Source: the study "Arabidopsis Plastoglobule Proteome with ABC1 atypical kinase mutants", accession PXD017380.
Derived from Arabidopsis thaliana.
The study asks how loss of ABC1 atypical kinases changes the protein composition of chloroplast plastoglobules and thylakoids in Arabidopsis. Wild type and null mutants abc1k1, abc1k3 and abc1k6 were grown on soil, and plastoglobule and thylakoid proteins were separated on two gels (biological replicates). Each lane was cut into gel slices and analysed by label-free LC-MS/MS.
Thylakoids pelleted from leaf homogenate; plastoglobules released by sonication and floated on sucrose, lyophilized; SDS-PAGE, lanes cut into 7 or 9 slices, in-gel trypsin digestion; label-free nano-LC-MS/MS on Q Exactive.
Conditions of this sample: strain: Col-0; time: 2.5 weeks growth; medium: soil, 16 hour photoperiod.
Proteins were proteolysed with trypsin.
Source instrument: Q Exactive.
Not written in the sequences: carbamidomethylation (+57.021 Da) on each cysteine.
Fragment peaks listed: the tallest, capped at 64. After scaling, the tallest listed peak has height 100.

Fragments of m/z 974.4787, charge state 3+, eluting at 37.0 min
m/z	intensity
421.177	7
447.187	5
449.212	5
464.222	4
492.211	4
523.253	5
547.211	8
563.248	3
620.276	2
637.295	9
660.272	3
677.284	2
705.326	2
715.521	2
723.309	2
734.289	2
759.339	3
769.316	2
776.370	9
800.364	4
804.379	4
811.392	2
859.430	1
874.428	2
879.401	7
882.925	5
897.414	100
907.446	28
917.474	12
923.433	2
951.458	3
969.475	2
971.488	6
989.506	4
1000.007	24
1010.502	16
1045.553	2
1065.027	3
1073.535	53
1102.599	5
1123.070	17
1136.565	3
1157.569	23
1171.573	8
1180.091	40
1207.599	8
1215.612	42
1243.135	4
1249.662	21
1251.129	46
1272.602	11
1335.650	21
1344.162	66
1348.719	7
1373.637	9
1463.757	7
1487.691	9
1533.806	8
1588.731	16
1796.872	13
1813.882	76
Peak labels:
523.253: y5
637.295: y6
800.364: y7
897.414: y8
449.212: y8++
1010.502: y9
1157.569: y10
1272.602: y11
1373.637: y12
1487.691: y13
1588.731: y14
1813.882: y16
907.446: y16++
971.488: y17++
1000.007: y18++
1073.535: y19++
1123.070: y20++
1180.091: y21++
1215.612: y22++
1251.129: y23++
1344.162: y25++
421.177: b4
492.211: b5
563.248: b6
677.284: b7
776.370: b8
923.433: b9
882.925: b17++
620.276: y6-NH3
879.401: y8-H2O
1796.872: y16-NH3
1065.027: y19-NH3++
1171.573: y21-NH3++
1335.650: y25-NH3++
660.272: b7-NH3
759.339: b8-NH3
874.428: b17-NH3++
What it could be:
  AYGEAANVFGKPKTNTDFLPYNGDGFK (0.99)
Modified residues: none
Chemical formula: C134H193N33O41
Calculated mass: 2920.4032 Da
Error: +3.8 ppm
Share of listed intensity explained: 85%
Protein match: Oxygen-evolving enhancer protein 2-1, chloroplastic (PSBP1, Q42029)
Residues: 78-104
Protein's organism: Arabidopsis thaliana
Observed mass: 2920.414 Da
Termini: one end was not made by the enzyme
Residues the ladder does not order: A1-Y2, G3-E4, P12-K13, G23-K27